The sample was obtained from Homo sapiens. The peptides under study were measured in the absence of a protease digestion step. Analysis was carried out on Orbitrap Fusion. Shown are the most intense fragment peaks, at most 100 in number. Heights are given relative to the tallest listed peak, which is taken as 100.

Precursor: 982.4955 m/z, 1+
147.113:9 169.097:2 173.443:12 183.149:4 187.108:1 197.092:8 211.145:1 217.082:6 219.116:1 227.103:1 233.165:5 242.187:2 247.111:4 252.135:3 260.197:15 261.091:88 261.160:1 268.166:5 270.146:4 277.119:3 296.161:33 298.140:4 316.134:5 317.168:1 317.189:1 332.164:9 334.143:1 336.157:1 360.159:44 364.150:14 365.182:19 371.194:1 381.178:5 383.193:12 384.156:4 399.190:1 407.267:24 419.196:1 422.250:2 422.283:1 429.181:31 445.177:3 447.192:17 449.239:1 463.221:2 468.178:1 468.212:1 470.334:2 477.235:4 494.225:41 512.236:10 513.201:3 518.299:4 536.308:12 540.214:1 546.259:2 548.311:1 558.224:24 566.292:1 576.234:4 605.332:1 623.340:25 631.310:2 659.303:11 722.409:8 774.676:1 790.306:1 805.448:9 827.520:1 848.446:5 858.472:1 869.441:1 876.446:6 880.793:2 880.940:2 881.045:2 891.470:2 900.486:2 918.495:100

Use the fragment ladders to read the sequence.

Converting the precursor at m/z 982.4955 (1+) to neutral mass gives 981.488 Da.

With water plus a proton (19.018) as the starting point, the y ladder from the C-terminus reads:
y1 147.113: +128.095 = K
y2 260.197: +113.084 = L/I
y3 407.267: +147.070 = F
y4 536.308: +129.041 = E
y5 623.340: +87.032 = S
y6 722.409: +99.069 = V
y7 869.441: +147.032 = M(+15.99)
End of the y ladder to MH+: 113.05 = A with the terminal +42.01

Start at 1.007 (a proton) and follow the b series from the N-terminus:
b2 261.091: +260.084 = perhaps E + M (order unknown)
b3 360.159: +99.068 = V
b4 447.192: +87.033 = S
b5 576.234: +129.042 = E
End of the b ladder to MH+ - H2O: 388.25 = residues not identified by this step

Result: (ac)-AM(ox)VSEFLK, 981.484 Da (calculated). Note that the steps do not separate L from I.

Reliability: very strong
Peak assignments: 918.495 is p-CH4SO, 261.091 is b2, 360.159 is b3, 296.161 is b3-CH4SO, 429.181 is b4-H2O, 623.340 is y5, 407.267 is y3, 558.224 is b5-H2O, 447.192 is b4, 260.197 is y2, 364.150 is SEF internal, 383.193 is b4-CH4SO, 536.308 is y4, 659.303 is b6-CH4SO, 512.236 is b5-CH4SO, 332.164 is a3, 147.113 is y1, 805.448 is y7-CH4SO, 197.092 is b2-CH4SO, 722.409 is y6, 217.082 is SE internal, 316.134 is M(ox)VS-H2O internal, 233.165 is FL-CO internal, 518.299 is y4-H2O, 477.235 is SEFL internal, 576.234 is b5, 247.111 is M(ox)V internal, 277.119 is EF internal, 242.187 is y2-H2O, 463.221 is VSEF internal, 169.097 is VS-H2O internal, 869.441 is y7, 605.332 is y5-H2O, 334.143 is M(ox)VS internal, 219.116 is M(ox)V-CO internal, 187.108 is VS internal, 419.196 is a4, 261.160 is FL internal